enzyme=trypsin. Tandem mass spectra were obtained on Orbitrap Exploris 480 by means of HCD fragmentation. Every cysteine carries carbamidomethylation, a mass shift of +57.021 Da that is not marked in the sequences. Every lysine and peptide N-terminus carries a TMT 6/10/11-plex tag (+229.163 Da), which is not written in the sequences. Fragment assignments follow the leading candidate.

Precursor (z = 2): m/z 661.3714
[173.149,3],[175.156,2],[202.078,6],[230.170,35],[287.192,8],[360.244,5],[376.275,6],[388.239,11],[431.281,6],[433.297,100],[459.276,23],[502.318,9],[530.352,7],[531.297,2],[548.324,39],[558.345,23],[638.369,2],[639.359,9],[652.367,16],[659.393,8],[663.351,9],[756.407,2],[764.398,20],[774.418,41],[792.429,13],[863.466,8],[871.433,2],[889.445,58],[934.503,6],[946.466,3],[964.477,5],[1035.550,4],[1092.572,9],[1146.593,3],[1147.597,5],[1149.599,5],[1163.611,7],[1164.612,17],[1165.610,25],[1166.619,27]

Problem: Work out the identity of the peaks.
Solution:
376.275	y_1
433.297	y_2
548.324	y_3
663.351	y_4
764.398	y_5
863.466	y_6
934.503	y_7
1035.550	y_8
287.192	b_1
388.239	b_2
459.276	b_3
558.345	b_4
659.393	b_5
774.418	b_6
889.445	b_7
946.466	b_8
531.297	y_3-17
756.407	b_6-18
871.433	b_7-18
360.244	a_2
431.281	a_3
530.352	a_4
652.367	precursor-18^2
230.170	tag ion

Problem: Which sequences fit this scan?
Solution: GTAVTDN[Deamidated]GK, almost certain, 99%

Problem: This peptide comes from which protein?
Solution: Ribonucleoside-diphosphate reductase subunit alpha (EU348_05175, A0A411DJS0, Chryseobacterium indologenes), residues 123 to 131; it is shared, with other genes numbering 3.

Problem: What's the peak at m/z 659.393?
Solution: At m/z 659.393 the ion is b_5, which denotes the first 5 residues (GTAVT), charge 1+.